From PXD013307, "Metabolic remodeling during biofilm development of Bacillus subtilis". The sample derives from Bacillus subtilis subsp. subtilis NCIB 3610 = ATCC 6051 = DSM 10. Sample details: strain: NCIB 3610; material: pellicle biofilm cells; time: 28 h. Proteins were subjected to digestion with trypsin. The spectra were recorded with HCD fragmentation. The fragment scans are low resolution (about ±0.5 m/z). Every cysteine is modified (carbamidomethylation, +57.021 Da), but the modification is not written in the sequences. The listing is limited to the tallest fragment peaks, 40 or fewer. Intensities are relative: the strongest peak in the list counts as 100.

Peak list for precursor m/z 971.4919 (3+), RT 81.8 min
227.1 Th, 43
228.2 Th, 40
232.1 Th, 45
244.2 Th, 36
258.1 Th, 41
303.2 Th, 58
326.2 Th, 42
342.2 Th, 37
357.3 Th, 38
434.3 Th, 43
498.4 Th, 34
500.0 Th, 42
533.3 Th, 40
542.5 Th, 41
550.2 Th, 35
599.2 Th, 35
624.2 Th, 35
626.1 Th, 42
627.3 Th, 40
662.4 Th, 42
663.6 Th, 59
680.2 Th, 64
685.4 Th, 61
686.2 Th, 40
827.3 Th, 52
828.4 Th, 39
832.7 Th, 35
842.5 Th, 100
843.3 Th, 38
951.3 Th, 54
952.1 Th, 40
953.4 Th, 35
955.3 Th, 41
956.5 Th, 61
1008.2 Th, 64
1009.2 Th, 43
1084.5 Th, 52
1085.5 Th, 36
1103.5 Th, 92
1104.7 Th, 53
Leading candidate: ILPILNADGSDSSILDNAFEFFVMAGR
Confidence in the match: 90%
PTMs: none
Theoretical neutral mass: 2911.4426 Da
Bonds covered: 9 of 26
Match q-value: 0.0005
Source protein: Glutamate synthase [NADPH] large chain (gltA, P39812)
Position in protein: 282-308
Protein's organism: Bacillus subtilis
Observed mass: 2911.454 Da
Explained peaks:
1103.5,y9
680.2,y6
956.5,y8
303.2,y3
827.3,y7
232.1,y2
227.1,b2
434.3,y4
533.3,y5